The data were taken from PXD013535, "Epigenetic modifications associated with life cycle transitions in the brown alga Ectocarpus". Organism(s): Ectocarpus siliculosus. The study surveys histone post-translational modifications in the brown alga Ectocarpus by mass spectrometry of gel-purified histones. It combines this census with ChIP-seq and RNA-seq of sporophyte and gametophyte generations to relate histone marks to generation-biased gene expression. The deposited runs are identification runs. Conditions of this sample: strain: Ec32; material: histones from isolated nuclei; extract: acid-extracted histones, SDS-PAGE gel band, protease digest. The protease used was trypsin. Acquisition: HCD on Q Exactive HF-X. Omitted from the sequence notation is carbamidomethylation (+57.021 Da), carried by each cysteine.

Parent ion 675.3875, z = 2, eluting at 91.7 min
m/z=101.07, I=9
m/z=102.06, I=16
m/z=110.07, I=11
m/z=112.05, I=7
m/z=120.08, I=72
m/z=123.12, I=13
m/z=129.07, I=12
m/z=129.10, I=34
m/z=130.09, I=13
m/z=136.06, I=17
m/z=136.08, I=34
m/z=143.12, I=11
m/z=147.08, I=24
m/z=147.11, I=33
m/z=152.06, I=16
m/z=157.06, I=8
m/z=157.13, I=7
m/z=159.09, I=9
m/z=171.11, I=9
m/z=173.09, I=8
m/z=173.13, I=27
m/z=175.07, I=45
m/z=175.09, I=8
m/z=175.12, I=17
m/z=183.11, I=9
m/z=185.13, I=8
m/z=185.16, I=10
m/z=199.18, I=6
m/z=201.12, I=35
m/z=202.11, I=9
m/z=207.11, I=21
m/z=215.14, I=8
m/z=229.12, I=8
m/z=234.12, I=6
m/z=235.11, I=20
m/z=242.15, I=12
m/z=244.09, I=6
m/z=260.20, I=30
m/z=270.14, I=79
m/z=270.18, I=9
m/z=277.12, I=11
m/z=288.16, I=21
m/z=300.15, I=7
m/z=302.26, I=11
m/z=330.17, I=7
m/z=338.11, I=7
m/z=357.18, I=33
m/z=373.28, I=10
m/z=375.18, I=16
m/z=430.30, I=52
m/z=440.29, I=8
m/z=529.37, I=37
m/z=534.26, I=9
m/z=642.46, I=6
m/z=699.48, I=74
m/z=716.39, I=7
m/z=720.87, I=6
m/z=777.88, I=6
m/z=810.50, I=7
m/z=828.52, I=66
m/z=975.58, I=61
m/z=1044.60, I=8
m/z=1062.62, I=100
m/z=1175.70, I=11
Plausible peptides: {"SSLSFEGIVGLLK": "almost certain"}
Mods: none
Elemental formula: C62H104N14O19
Intensity explained: 76%
Bonds covered: 11 of 12
From protein: Gamma-tocopherol methyltransferase (TMT, D8LHY0)
Position in protein: 349-361
Protein's organism: Ectocarpus siliculosus
Observed mass: 1348.760 Da
Peak annotations: 1062.62 [y(10)]; 270.14 [b(3)-18]; 699.48 [y(7)]; 120.08 [immonium F]; 828.52 [y(8)]; 975.58 [y(9)]; 430.30 [y(4)]; 175.07 [b(2)]; 529.37 [y(5)]; 201.12 [int SL]; 129.10 [y(1)-18]; 357.18 [b(4)-18]; 147.11 [y(1)]; 260.20 [y(2)]; 173.13 [int SL-28]; 147.08 [a(2)]; 288.16 [b(3)]; 207.11 [int SF-28]; 235.11 [int SF]; 102.06 [immonium E]; 375.18 [b(4)]; 130.09 [y(1)-17]; 277.12 [int FE]; 1175.70 [y(11)]; 143.12 [int GI-28]; 373.28 [y(3)]; 183.11 [int SL-18]; 171.11 [int GI]; 1044.60 [y(10)-18]; 157.06 [b(2)-18]; 810.50 [y(8)-18]; 300.15 [int EGI]; 642.46 [y(6)]